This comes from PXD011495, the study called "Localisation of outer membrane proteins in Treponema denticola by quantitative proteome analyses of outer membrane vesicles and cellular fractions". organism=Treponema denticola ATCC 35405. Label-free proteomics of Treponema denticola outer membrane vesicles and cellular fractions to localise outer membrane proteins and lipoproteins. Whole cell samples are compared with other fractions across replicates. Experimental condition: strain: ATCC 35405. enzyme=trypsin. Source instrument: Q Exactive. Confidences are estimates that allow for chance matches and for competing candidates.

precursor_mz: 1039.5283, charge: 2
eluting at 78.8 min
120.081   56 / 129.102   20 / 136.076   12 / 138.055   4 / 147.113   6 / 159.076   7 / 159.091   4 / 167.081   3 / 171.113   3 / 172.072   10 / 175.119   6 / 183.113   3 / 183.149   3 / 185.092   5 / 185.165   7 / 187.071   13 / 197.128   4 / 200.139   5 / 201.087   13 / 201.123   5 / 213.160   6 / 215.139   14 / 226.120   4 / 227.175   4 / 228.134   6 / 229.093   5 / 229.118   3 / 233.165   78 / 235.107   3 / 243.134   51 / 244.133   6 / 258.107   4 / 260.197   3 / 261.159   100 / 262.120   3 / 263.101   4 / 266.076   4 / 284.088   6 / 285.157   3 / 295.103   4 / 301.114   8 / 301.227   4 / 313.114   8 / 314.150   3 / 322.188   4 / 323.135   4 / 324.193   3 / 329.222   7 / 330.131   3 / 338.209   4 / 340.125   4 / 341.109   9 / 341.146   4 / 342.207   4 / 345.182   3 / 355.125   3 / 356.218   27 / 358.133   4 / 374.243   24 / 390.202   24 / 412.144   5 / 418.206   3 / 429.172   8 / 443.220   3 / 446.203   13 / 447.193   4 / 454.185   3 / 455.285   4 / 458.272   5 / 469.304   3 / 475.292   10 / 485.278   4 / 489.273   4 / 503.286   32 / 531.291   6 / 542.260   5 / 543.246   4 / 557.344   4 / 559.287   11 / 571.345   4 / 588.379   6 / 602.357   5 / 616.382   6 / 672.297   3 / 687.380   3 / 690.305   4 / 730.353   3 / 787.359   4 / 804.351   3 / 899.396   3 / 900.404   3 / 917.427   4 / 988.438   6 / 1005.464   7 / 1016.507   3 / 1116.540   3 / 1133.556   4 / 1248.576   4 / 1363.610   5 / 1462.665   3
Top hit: LFLELVDDKPSFNLGNGEA (probable)
Modifications: none
Molecular formula: C94H144N22O31
Cleavages seen: 8 of 18
Neutral mass: 2077.042 Da
Stretches of unproven order: L1-F2, P10-A19
Fragment ions: {"y10": 1005.464, "y11": 1133.556, "y12": 1248.576, "y13": 1363.610, "y14": 1462.665, "b2": 261.159, "b3": 374.243, "b4": 503.286, "y2-H2O": 201.087, "y3-H2O": 258.107, "y5-H2O": 429.172, "y6-H2O": 542.260, "y6-NH3": 543.246, "y8-NH3": 804.351, "y10-NH3": 988.438, "y11-NH3": 1116.540, "b4-H2O": 485.278, "a2": 233.165, "a4": 475.292, "internal GE-CO": 159.076, "internal PS-H2O": 167.081, "internal LG": 171.113, "internal GN": 172.072, "internal PS": 185.092, "internal LV-CO": 185.165, "internal GE": 187.071, "internal NL-CO": 200.139, "internal LV": 213.160, "internal LE-CO": 215.139, "internal NL": 228.134, "internal GNG": 229.093, "internal SF": 235.107, "internal LE": 243.134, "internal FN": 262.120, "internal NLG": 285.157, "internal NGE": 301.114, "internal VDD": 330.131, "internal LEL-H2O": 338.209, "internal LEL": 356.218, "internal GNGE": 358.133, "internal FLE": 390.202, "internal PSFN": 446.203, "internal LELV": 455.285, "internal PSFNL": 559.287, "imm. F": 120.081}